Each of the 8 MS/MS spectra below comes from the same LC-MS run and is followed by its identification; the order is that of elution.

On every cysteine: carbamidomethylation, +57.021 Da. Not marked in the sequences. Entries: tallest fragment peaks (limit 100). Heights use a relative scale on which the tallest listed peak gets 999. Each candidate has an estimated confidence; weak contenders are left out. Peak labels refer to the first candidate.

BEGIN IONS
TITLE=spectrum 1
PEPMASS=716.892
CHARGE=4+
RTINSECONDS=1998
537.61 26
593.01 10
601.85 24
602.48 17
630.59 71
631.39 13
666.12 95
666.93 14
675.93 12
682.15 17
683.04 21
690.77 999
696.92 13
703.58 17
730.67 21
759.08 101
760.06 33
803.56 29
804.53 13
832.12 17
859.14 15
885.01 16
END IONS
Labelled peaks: {"y10++": 537.61, "y11++": 601.85, "y12++": 630.59, "y13++": 666.12, "y14++": 730.67, "b16++": 803.56, "y15++ or b15-H2O++": 759.08}
Match: VIEGSSYVTIVTVGEAGEPHPIIVGNVK (prob. 90%)
Elemental formula: C129H210N32O41 | Cleavages seen: 5 of 27 | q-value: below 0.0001 | Neutral mass: 2863.539 Da

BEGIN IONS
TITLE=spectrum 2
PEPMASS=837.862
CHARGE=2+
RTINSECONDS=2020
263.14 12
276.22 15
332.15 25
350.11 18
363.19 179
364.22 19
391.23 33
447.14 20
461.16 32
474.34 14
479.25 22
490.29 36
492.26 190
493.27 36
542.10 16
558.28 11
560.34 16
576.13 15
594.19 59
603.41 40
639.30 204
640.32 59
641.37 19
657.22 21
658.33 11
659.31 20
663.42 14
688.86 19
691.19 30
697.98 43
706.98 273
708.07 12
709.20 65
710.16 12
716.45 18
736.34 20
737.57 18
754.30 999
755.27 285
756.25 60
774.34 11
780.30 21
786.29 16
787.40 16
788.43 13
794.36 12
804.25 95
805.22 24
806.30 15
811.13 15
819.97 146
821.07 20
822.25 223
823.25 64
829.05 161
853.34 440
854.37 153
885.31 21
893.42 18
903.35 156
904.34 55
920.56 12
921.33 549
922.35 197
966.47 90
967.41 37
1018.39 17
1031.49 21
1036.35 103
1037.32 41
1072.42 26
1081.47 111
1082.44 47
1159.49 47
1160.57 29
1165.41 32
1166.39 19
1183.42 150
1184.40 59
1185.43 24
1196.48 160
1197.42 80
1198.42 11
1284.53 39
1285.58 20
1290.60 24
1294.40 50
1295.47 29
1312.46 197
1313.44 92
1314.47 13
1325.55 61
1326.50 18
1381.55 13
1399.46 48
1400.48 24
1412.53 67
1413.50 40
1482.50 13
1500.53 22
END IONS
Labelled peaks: {"y3": 363.19, "y4": 492.26, "y5": 639.30, "y6": 754.30, "y7": 853.34, "y8": 966.47, "y9": 1081.47, "y10": 1196.48, "y11": 1325.55, "y12": 1412.53, "y12++": 706.98, "y13++": 780.30, "b4": 479.25, "b5": 594.19, "b6": 709.20, "b7": 822.25, "b8": 921.33, "b9": 1036.35, "b10": 1183.42, "b11": 1312.46, "b12": 1399.46, "b13": 1500.53, "b3-H2O": 332.15, "b4-H2O": 461.16, "b6-H2O": 691.19, "b7-H2O": 804.25, "b8-H2O": 903.35, "b10-H2O": 1165.41, "b11-H2O": 1294.40, "a11": 1284.53, "precursor-H2O++": 829.05, "y3 isotope": 364.22, "y4 isotope": 493.27, "y5 isotope": 640.32, "b6 isotope": 710.16, "y6 isotope": 755.27, "b7-H2O isotope": 805.22, "b7 isotope": 823.25, "y7 isotope": 854.37, "b8 isotope": 922.35, "y8 isotope": 967.41, "b9 isotope": 1037.32, "y9 isotope": 1082.44, "b10-H2O isotope": 1166.39, "b10 isotope": 1184.40, "y10 isotope": 1197.42, "b11 isotope": 1313.44, "y11 isotope": 1326.50, "b12 isotope": 1400.48, "y12 isotope": 1413.50}
Match: DFSEDDLVDFESTR (prob. 99%)
Elemental formula: C71H103N17O30 | Cleavages seen: 13 of 13 | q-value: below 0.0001 | Neutral mass: 1673.709 Da

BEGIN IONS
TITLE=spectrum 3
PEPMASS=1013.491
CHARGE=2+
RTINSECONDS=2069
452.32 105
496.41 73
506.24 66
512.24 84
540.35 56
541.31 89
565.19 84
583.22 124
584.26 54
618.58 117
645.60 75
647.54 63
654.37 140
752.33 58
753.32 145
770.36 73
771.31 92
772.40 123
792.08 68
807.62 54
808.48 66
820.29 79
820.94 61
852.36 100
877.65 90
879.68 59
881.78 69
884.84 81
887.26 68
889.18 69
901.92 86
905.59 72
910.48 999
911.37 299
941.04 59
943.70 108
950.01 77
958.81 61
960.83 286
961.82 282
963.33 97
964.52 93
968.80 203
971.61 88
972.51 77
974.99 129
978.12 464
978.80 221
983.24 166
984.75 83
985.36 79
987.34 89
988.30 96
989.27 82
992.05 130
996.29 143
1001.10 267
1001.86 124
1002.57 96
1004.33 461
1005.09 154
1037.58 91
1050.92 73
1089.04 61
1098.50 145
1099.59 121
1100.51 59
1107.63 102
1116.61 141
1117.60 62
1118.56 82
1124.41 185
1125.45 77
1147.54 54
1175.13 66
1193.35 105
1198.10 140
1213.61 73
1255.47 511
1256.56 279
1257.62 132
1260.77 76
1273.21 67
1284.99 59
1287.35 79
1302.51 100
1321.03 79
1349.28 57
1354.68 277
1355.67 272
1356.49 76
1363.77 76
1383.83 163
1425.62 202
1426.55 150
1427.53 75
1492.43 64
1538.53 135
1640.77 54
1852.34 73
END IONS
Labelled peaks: {"y4": 512.24, "y7": 910.48, "y9": 1124.41, "y10": 1255.47, "y11": 1354.68, "y12": 1425.62, "y13": 1538.53, "b8": 771.31, "b11": 1116.61, "b12": 1213.61, "b6-H2O": 583.22, "b7-H2O": 654.37, "b8-H2O": 753.32, "b11-H2O": 1098.50, "precursor-H2O++": 1004.33, "b6-H2O isotope": 584.26, "y7 isotope": 911.37, "b11-H2O isotope": 1099.59, "b11 isotope": 1117.60, "y9 isotope": 1125.45, "y10 isotope": 1256.56, "y11 isotope": 1355.67, "y12 isotope": 1426.55}
Match: SADLTIAVMDVPWDEAHR (prob. 98%)
Elemental formula: C88H136N24O29S | Cleavages seen: 8 of 17 | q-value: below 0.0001 | Neutral mass: 2024.967 Da

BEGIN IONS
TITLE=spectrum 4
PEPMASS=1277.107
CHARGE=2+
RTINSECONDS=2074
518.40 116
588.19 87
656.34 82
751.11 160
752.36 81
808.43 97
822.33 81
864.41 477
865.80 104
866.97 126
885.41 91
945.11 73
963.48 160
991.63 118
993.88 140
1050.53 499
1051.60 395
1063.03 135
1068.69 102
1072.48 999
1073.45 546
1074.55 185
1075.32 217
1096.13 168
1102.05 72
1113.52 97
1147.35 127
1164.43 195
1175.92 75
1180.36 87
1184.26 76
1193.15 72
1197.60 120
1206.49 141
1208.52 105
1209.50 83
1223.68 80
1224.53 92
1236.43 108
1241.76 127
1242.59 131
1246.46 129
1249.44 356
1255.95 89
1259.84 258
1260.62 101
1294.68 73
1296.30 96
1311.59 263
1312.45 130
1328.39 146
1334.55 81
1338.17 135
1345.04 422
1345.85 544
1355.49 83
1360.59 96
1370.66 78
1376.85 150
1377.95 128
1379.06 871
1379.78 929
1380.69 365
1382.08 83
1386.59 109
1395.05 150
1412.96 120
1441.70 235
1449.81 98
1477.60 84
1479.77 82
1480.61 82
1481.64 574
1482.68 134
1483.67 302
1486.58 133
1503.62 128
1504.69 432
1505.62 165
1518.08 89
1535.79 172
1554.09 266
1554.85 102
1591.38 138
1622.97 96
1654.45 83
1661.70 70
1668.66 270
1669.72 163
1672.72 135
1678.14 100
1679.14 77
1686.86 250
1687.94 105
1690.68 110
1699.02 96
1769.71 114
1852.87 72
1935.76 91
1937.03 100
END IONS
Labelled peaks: {"y4": 518.40, "y7": 864.41, "y8": 963.48, "y9": 1050.53, "y10": 1197.60, "y11": 1311.59, "y11++": 656.34, "y14": 1668.66, "y15": 1769.71, "b8": 885.41, "b10": 1113.52, "b11": 1242.59, "b13": 1503.62, "y11-NH3": 1294.68, "b11-H2O": 1224.53, "b13-NH3": 1486.58, "b15-NH3": 1672.72, "a15": 1661.70, "y9 isotope": 1051.60, "y11 isotope": 1312.45, "y14 isotope": 1669.72}
Match: IIADNQETDLENFSVNMTLEEK (prob. 99%)
Elemental formula: C108H173N27O42S | Cleavages seen: 9 of 21 | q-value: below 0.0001 | Neutral mass: 2552.199 Da

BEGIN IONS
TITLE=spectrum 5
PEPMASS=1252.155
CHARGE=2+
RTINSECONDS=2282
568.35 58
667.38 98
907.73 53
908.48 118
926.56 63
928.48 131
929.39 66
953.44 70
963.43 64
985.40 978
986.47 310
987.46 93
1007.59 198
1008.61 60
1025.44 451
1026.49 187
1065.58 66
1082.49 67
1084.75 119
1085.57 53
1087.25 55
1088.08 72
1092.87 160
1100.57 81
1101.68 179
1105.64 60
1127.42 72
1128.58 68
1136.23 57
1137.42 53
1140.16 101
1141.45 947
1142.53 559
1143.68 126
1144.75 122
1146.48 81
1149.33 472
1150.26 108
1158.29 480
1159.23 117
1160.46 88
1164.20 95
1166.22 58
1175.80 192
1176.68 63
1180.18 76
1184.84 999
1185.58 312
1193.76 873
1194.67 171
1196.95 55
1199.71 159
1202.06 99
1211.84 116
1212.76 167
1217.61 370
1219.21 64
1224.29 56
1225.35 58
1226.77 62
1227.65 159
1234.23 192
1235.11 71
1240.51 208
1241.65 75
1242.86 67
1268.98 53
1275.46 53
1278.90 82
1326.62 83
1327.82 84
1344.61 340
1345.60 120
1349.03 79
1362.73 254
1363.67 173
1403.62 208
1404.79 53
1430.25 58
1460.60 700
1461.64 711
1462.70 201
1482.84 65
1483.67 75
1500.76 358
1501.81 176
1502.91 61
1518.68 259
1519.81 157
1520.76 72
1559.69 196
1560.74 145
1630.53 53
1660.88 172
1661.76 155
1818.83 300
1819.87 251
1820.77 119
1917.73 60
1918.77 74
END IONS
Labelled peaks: {"y8": 928.48, "y9": 985.40, "y11": 1141.45, "y12": 1240.51, "y13": 1403.62, "y14": 1460.60, "y15": 1559.69, "y16": 1660.88, "y18": 1818.83, "y23++": 1202.06, "b11": 1100.57, "b13": 1362.73, "b15": 1518.68, "b21++": 1101.68, "b22++": 1158.29, "b23++": 1193.76, "b6-H2O": 667.38, "b10-H2O": 1025.44, "b11-H2O": 1082.49, "b13-H2O": 1344.61, "b15-H2O": 1500.76, "y8 isotope": 929.39, "y9 isotope": 986.47, "b10-H2O isotope": 1026.49, "y11 isotope": 1142.53, "y12 isotope": 1241.65, "b13-H2O isotope": 1345.60, "b13 isotope": 1363.67, "y13 isotope": 1404.79, "y14 isotope": 1461.64, "b15-H2O isotope": 1501.81, "b15 isotope": 1519.81, "y15 isotope": 1560.74, "y16 isotope": 1661.76, "y18 isotope": 1819.87}
Match: TIEELVGTTVGYVGVGPDREELAV (prob. 99%)
Elemental formula: C110H179N27O39 | Cleavages seen: 13 of 23 | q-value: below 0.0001 | Neutral mass: 2502.295 Da

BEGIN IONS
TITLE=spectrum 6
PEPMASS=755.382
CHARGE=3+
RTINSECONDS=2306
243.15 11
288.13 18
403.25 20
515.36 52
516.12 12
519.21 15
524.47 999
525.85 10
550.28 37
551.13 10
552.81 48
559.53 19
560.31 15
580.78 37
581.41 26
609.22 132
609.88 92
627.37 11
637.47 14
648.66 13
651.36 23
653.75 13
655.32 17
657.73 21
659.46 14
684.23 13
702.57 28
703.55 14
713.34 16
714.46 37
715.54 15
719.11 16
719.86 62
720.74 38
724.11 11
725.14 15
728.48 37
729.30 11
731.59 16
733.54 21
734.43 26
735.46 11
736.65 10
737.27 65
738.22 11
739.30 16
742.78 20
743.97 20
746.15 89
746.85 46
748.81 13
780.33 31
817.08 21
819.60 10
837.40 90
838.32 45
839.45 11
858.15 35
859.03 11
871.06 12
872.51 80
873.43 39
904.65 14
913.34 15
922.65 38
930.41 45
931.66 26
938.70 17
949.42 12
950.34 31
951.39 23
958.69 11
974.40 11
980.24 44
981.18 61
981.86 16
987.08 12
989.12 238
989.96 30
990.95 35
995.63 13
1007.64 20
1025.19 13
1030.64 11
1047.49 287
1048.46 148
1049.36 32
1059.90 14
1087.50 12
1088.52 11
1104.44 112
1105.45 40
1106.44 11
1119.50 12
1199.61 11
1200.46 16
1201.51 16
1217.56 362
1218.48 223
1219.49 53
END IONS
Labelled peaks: {"y4": 550.28, "y5": 651.36, "y6": 780.33, "y7": 837.40, "y8": 950.34, "y9": 1047.49, "y9++": 524.47, "y10++": 580.78, "y17++": 989.12, "b10": 1104.44, "b10++": 552.81, "b11": 1217.56, "b11++": 609.22, "b12++": 657.73, "b16++": 858.15, "b18++": 981.18, "y4 isotope": 551.13, "y7 isotope": 838.32, "y8 isotope": 951.39, "y9 isotope": 1048.46, "b10 isotope": 1105.45, "b11 isotope": 1218.48}
Match: GMVPVDDNYLIPIGETFVER (prob. 99%)
Elemental formula: C102H158N24O32S | Cleavages seen: 9 of 19 | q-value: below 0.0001 | Neutral mass: 2263.124 Da

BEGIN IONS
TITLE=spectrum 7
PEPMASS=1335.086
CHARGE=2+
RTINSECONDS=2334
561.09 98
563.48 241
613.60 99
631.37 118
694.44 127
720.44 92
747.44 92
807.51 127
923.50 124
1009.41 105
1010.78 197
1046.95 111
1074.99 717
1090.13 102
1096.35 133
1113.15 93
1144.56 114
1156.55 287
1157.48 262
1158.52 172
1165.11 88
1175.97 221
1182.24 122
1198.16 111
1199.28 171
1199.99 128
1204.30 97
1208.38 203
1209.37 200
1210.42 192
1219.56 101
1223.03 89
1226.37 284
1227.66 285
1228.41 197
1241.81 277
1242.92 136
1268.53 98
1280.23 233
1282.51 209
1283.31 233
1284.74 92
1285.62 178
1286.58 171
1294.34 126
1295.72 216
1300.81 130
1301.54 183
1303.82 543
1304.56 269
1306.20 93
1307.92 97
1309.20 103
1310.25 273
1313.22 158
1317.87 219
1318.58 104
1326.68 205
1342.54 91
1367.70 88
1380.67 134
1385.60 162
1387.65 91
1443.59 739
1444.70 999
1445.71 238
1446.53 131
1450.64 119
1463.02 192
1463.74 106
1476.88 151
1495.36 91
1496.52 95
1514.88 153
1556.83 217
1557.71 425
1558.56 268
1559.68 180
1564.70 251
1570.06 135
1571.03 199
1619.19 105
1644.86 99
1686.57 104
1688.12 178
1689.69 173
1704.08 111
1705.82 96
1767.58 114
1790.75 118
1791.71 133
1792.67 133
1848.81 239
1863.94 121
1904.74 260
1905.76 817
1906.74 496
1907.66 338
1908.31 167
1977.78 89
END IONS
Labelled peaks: {"y6": 694.44, "y7": 807.51, "y9": 1009.41, "y10": 1156.55, "y11": 1285.62, "y13": 1443.59, "y14": 1556.83, "y16": 1790.75, "y18": 1904.74, "y20++": 1074.99, "y24++": 1284.74, "b11": 1113.15, "b12": 1226.37, "b13": 1283.31, "y11-NH3": 1268.53, "b6-H2O": 561.09, "b12-H2O": 1208.38, "y10 isotope": 1157.48, "y11 isotope": 1286.58, "y16 isotope": 1791.71}
Match: TSMSDGWGGSM[Oxidation]IGTEFSDIMYGVPK (prob. 99%)
Elemental formula: C115H173N27O40S3 | Cleavages seen: 12 of 24 | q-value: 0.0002 | Neutral mass: 2668.157 Da

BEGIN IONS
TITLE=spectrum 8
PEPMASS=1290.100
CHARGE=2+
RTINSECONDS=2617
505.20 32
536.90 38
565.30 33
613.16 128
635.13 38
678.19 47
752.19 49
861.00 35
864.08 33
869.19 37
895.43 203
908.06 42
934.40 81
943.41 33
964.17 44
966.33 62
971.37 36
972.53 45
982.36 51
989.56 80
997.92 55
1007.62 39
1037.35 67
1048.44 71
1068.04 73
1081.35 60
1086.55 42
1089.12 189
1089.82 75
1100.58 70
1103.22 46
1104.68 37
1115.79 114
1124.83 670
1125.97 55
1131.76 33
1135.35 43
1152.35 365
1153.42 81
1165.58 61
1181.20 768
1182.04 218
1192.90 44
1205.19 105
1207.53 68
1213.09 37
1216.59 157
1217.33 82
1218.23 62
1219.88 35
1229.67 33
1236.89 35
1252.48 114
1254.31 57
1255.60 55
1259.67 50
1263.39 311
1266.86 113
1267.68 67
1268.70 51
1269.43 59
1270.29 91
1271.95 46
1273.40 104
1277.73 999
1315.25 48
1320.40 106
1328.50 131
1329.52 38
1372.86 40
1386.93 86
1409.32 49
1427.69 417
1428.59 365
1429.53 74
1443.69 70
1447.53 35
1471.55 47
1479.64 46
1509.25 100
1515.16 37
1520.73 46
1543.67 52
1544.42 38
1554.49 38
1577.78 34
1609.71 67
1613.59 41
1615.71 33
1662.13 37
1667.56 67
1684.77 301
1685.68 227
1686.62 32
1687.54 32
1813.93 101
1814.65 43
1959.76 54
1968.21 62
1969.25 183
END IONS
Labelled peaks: {"y8": 895.43, "y9": 966.33, "y10": 1037.35, "y11": 1152.35, "y14": 1479.64, "b9": 971.37, "b10": 1100.58, "b12": 1328.50, "b13": 1427.69, "b16": 1684.77, "b17": 1813.93, "a9": 943.41, "y11 isotope": 1153.42, "b12 isotope": 1329.52, "b13 isotope": 1428.59, "b16 isotope": 1685.68}
Match: VQITDDEGIEDLVDAAEYEAAIAE (prob. 90%)
Elemental formula: C110H171N25O46 | Cleavages seen: 8 of 23 | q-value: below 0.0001 | Neutral mass: 2578.185 Da

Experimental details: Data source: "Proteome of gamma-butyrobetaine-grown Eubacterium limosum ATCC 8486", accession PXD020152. Taxonomy: Eubacterium limosum. Protease used: trypsin. The instrument was Orbitrap Fusion. Expect fragment mass errors of up to 0.5 m/z.